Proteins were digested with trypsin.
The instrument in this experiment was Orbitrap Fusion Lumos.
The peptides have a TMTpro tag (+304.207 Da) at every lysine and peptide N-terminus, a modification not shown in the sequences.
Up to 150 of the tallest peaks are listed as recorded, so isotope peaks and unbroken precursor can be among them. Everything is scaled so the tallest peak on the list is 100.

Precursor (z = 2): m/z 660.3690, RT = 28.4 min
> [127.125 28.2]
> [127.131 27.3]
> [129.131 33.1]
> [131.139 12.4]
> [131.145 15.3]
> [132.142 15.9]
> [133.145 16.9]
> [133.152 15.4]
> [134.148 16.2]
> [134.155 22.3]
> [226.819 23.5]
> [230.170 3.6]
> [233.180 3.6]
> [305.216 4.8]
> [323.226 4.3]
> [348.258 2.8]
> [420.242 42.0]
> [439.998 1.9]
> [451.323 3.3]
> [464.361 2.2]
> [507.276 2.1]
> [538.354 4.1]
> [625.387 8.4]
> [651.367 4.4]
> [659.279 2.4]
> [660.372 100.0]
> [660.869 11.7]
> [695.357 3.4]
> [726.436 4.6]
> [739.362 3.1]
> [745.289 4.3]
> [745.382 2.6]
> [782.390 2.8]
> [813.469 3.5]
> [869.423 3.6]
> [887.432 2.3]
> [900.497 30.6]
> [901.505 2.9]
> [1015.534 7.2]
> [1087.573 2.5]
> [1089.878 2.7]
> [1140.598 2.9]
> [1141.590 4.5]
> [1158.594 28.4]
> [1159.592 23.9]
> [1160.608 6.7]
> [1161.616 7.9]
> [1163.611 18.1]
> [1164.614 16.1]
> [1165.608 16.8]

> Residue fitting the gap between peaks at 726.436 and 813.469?
Observed 87.033, residue mass 87.032, matched to serine (S).

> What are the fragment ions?
reporter ion at 127.13; reporter ion at 127.13; reporter ion at 129.13; reporter ion at 131.14; reporter ion at 131.15; reporter ion at 132.14; reporter ion at 133.15; reporter ion at 133.15; reporter ion at 134.15; reporter ion at 134.16; intact tag at 305.22; b1 at 420.24; y1 at 451.32; b2 at 507.28; y2 at 538.35; y3 at 625.39; precursor-H2O(2+) at 651.37; precursor(2+) at 660.37; precursor(2+) isotope at 660.87; b4 at 695.36; y4 at 726.44; b5 at 782.39; y5 at 813.47; b6 at 869.42; y6 at 900.50; y6 isotope at 901.51

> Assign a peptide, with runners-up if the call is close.
N[Deamidated]SSTSSK (prob. 99%)

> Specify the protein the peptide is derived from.
Outer membrane protein beta-barrel domain-containing protein (Bd3226, Q6MID6), residues 238 to 244.

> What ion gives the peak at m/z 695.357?
m/z 695.357 is due to b4, that is, the first 4 residues (NSST), charge 1+.

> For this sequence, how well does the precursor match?
Calculated m/z 660.3686 implies an error of +0.7 ppm.